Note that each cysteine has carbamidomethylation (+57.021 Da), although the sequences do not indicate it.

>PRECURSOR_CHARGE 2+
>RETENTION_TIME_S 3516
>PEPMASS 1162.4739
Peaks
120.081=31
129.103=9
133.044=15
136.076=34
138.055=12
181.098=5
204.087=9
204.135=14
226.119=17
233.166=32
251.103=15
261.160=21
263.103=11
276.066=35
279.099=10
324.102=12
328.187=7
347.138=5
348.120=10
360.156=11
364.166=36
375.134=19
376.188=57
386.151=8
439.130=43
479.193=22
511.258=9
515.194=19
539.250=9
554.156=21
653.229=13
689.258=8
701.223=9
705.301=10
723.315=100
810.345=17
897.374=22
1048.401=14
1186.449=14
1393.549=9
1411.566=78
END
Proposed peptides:
* LFDYCDVPQCESSPFDCGK | very strong
Modifications: only the fixed ones
Molecular formula: C99H142N24O35S3
Intensity explained: 91%
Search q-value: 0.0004
Species: Equus caballus
Order not fixed by the main ion series: L1-F2, C5-V7, P8-Q9, C10-E11, P14-F15, G18-K19
Peak labels: {"Imm-F": 120.081, "y1-H2O": 129.103, "Imm-C(cam)": 133.044, "Imm-Y": 136.076, "y2": 204.135, "internal PQ": 226.119, "a2": 233.166, "internal DY-CO": 251.103, "b2": 261.160, "internal FD": 263.103, "internal CD": 276.066, "internal DY": 279.099, "internal YC": 324.102, "y3-NH3": 347.138, "internal PFD": 360.156, "y3": 364.166, "internal CDV": 375.134, "b3": 376.188, "internal PQC": 386.151, "internal DYC": 439.130, "y4": 479.193, "a4": 511.258, "internal PQCE": 515.194, "b4": 539.250, "internal DYCD": 554.156, "internal PQCESS": 689.258, "y6-H2O": 705.301, "y6": 723.315, "y7": 810.345, "y8": 897.374, "y10": 1186.449, "y12-H2O": 1393.549, "y12": 1411.566}

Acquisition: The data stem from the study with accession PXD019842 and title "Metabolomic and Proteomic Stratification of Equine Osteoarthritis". The sample was obtained from Equus caballus. Sample details: material: synovial fluid; extract: ProteoMiner depleted. Peptides were generated by digestion with trypsin. What were the spectra measured on? Q Exactive.